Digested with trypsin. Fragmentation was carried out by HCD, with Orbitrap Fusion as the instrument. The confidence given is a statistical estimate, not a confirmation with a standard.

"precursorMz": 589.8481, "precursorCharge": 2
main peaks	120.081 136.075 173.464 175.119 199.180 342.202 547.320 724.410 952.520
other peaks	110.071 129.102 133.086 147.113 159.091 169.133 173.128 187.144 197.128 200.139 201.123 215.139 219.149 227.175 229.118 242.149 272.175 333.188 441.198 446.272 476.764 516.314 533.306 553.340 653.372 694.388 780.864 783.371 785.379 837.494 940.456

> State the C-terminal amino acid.
R, arginine.

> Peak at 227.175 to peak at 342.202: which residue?
The gap comes to 115.027. The residue that fits is aspartate (D), residue mass 115.027.

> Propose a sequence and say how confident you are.
ILDIAHLLDR, 0.99

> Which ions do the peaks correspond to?
110.07 (immonium H); 175.12 (y1); 199.18 (a2); 227.18 (b2); 342.20 (b3); 476.76 (y8++); 516.31 (y4); 533.31 (y9++); 653.37 (y5); 724.41 (y6); 837.49 (y7); 952.52 (y8)

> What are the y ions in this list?
y1, y4, y5, y6, y7, y8 and y9.

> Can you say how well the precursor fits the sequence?
Using the theoretical m/z of 589.8482, one obtains an error of -0.2 ppm.